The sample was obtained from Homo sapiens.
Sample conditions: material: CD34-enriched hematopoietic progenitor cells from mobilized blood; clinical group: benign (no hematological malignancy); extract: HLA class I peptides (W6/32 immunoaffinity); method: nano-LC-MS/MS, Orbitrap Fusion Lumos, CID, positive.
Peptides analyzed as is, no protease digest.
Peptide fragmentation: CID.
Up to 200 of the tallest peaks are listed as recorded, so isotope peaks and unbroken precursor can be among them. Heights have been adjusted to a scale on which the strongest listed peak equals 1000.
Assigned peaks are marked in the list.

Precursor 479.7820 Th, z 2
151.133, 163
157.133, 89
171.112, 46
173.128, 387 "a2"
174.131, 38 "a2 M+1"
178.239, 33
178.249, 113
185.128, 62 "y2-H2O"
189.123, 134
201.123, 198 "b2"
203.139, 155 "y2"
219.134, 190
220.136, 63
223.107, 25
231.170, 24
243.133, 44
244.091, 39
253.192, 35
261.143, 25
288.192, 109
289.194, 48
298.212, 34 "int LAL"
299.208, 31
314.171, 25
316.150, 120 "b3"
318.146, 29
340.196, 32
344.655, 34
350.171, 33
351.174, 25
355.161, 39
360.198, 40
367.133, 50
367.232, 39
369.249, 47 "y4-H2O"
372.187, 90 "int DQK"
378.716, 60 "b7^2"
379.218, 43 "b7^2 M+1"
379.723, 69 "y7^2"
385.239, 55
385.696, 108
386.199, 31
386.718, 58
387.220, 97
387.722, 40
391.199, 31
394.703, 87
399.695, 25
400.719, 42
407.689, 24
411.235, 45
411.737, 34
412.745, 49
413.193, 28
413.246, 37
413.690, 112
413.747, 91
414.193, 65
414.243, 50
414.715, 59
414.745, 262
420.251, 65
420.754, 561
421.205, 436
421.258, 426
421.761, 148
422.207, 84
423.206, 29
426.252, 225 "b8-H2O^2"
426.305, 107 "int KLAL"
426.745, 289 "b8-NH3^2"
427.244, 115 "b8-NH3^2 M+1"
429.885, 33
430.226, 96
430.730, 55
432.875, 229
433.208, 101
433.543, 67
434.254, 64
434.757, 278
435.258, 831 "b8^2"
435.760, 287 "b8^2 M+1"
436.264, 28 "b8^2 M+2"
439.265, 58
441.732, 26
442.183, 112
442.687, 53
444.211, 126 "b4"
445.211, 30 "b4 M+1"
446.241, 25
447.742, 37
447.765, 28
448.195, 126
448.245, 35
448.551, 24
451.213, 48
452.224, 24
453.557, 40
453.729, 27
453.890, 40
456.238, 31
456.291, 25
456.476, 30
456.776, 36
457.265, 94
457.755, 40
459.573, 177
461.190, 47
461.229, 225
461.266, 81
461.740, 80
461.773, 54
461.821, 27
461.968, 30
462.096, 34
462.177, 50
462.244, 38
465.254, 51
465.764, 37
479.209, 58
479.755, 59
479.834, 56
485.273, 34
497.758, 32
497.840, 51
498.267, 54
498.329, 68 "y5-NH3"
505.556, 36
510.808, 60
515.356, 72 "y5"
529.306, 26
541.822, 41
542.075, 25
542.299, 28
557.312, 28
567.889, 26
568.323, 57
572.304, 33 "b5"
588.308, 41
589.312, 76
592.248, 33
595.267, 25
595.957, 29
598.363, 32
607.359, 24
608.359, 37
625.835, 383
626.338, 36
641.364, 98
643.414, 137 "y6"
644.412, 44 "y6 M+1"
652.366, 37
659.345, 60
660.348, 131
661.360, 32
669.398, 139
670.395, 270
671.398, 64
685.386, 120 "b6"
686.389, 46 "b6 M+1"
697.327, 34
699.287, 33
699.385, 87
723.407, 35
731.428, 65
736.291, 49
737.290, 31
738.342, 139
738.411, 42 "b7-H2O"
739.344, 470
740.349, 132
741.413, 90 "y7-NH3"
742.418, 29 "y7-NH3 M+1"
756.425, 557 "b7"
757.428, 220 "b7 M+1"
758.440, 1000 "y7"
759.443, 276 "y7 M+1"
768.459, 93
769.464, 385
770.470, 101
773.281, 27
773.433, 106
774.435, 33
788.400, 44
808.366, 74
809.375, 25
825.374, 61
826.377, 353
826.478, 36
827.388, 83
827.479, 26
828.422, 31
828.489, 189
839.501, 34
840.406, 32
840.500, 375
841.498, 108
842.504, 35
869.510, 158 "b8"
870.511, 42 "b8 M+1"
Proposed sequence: SLDQKLALA (99%)
Mods: none; Calculated monoisotopic mass: 957.5495 Da; Precursor error: -0.1 ppm; Share of listed intensity explained: 32%; Backbone bonds with an ion: 7 of 8; Protein: Pumilio homolog 2 (PUM2, Q8TB72); Organism: Homo sapiens; Measured neutral mass: 957.549 Da; Order not fixed by the main ion series: S1-L2
Likely interfering peptide: KINEAIVAV (2+, m/z 478.79): 189.12 [y2] | 288.19 [y3] | 485.27 [b4] | 768.46 [b7] | 839.50 [b8]